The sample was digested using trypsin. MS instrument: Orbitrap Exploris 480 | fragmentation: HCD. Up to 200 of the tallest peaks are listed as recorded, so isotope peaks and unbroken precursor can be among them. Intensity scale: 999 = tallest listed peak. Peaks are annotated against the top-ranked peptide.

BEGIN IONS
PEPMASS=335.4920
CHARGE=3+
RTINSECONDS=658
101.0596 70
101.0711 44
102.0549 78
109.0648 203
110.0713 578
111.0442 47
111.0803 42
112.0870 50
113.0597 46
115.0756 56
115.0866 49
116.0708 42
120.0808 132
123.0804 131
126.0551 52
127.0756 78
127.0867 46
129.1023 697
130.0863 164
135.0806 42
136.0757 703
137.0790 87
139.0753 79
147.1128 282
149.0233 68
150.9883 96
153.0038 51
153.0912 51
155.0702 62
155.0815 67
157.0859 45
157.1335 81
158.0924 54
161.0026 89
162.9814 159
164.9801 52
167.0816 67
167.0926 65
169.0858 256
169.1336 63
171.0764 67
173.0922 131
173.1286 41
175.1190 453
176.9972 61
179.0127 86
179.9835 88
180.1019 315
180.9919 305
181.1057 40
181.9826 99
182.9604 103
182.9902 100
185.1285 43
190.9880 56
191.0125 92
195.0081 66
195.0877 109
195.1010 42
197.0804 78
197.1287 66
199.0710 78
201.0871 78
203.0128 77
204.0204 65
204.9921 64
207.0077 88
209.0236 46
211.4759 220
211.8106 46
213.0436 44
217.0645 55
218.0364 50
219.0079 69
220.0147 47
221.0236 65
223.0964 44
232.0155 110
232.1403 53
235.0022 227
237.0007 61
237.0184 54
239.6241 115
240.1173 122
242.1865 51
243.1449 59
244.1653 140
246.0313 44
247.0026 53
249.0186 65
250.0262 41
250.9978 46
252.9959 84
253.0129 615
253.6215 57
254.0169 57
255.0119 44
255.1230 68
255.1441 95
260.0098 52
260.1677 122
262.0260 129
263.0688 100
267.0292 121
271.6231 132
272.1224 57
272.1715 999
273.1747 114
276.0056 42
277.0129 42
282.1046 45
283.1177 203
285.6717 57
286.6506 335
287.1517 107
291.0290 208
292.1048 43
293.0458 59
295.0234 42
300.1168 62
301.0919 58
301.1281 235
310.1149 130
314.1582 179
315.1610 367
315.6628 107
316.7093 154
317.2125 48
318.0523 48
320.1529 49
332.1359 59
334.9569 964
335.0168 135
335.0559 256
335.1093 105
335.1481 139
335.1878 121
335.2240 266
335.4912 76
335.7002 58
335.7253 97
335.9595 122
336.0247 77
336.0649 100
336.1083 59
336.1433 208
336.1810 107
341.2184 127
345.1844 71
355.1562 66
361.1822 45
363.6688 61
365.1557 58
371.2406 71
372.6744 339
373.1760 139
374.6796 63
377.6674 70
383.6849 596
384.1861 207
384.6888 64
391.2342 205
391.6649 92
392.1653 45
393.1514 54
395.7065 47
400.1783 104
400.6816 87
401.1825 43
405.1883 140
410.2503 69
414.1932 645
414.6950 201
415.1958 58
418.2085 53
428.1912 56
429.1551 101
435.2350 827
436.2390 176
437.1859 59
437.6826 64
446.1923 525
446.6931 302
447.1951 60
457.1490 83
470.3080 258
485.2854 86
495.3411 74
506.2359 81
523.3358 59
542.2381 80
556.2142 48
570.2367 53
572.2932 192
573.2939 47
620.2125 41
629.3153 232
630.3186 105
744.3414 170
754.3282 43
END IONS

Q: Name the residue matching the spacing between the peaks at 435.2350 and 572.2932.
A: A residue mass of 137.0589, that of histidine (H), matches the observed gap of 137.0582.

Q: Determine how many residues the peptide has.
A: Peptide length = 8 residues.

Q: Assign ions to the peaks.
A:
110.0713 Imm-H
112.0870 Imm-R-NH3
136.0757 Imm-Y
137.0790 Imm-Y iso1
158.0924 y1-NH3+
175.1190 y1+
197.1287 b2-CH4SO+
255.1441 y2-NH3+
272.1715 y2+
273.1747 y2+ iso1
286.6506 y4++
287.1517 y4++ iso1
310.1149 DGH internal
314.1582 precursor-CH4SO+++
315.1610 y5++
315.6628 y5++ iso1
335.4912 precursor+++
363.6688 y6-H2O++
372.6744 y6++
373.1760 y6++ iso1
414.1932 y7-CH4SO++
414.6950 y7-CH4SO++ iso1
415.1958 y7-CH4SO++ iso2
418.2085 y3-NH3+
435.2350 y3+
436.2390 y3+ iso1
437.1859 y7-H2O++
437.6826 y7-NH3++
446.1923 y7++
446.6931 y7++ iso1
447.1951 y7++ iso2
457.1490 M(ox)DGH internal
506.2359 b5-CH4SO+
542.2381 a5+
570.2367 b5+
572.2932 y4+
573.2939 y4+ iso1
629.3153 y5+
630.3186 y5+ iso1
744.3414 y6+

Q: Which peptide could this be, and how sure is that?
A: LM(ox)DGHYPR
P(correct): 0.99